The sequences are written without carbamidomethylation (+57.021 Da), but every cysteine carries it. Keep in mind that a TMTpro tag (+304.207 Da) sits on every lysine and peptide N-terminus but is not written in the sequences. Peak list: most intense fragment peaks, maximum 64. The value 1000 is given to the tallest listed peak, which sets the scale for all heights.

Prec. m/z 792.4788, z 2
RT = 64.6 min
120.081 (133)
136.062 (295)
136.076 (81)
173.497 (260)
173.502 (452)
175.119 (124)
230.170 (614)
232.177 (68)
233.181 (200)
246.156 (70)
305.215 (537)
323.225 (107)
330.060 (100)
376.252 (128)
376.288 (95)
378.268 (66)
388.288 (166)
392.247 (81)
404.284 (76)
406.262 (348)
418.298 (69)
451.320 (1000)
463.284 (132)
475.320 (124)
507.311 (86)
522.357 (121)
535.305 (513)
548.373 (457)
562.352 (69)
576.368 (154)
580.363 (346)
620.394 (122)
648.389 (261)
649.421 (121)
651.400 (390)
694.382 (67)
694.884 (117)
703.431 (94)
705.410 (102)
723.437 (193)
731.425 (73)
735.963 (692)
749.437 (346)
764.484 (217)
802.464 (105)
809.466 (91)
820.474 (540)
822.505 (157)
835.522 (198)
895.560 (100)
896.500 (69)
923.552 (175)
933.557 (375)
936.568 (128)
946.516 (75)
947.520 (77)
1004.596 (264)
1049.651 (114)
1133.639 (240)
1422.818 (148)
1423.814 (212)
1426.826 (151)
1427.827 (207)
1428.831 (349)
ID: TELTALAEK - confident, 99%
Elemental formula: C58[13C]14H124N12[15N]4O22 | Precursor error: +0.2 ppm | Intensity explained: 46% | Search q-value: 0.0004 | Protein match: Golgin subfamily A member 4 (Golga4, Q5U4E6) | Location: 649-657 | Precursor neutral mass: 1582.943 Da
Identified fragments: intact tag (305.215) | a1 (378.268) | b1 (406.262) | y1 (451.320) | a2 (507.311) | b2 (535.305) | y2-H2O (562.352) | y2 (580.363) | a3 (620.394) | b3 (648.389) | y3 (651.400) | b4-H2O (731.425) | b4 (749.437) | y4 (764.484) | b5-H2O (802.464) | b5 (820.474) | y5 (835.522) | b6 (933.557) | y6 (936.568) | b7 (1004.596) | y7 (1049.651) | b8 (1133.639)

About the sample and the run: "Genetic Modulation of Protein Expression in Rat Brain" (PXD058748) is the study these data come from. This sample is of Rattus norvegicus origin. For digestion, trypsin was used. Acquisition details: instrument Orbitrap Fusion, fragmentation HCD.